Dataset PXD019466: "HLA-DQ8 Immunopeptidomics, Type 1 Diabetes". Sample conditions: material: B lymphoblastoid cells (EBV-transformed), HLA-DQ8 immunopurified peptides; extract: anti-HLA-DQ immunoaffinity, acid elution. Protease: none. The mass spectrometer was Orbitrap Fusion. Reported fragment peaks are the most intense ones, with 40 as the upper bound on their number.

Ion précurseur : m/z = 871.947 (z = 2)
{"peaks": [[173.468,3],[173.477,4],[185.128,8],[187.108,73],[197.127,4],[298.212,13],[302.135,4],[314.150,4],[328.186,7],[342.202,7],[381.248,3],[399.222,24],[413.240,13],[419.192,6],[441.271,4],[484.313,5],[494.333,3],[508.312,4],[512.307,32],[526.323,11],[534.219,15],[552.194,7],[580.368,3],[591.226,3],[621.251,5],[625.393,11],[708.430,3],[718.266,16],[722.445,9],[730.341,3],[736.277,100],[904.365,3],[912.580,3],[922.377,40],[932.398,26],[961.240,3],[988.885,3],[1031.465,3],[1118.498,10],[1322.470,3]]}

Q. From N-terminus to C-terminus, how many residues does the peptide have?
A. 17 residues long.

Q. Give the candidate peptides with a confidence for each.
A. IAIIDVPVPSFSDSDPA [secure, 99%]

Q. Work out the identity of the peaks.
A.
| m/z | ion |
|---|---|
| 187.108 | y2 |
| 302.135 | y3 |
| 591.226 | y6 |
| 922.377 | y9 |
| 1118.498 | y11 |
| 185.128 | b2 |
| 298.212 | b3 |
| 526.323 | b5 |
| 625.393 | b6 |
| 722.445 | b7 |
| 904.365 | y9-H2O |
| 508.312 | b5-H2O |
| 328.186 | int(IDV) |
| 342.202 | int(IID) |
| 413.240 | int(AIID) |
| 419.192 | int(PSFS) |
| 441.271 | int(IIDV) |
| 534.219 | int(PSFSD) |
| 621.251 | int(PSFSDS) |

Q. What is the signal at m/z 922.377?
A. Assignment for m/z 922.377: y9, i.e. the last 9 residues (PSFSDSDPA), charge 1+.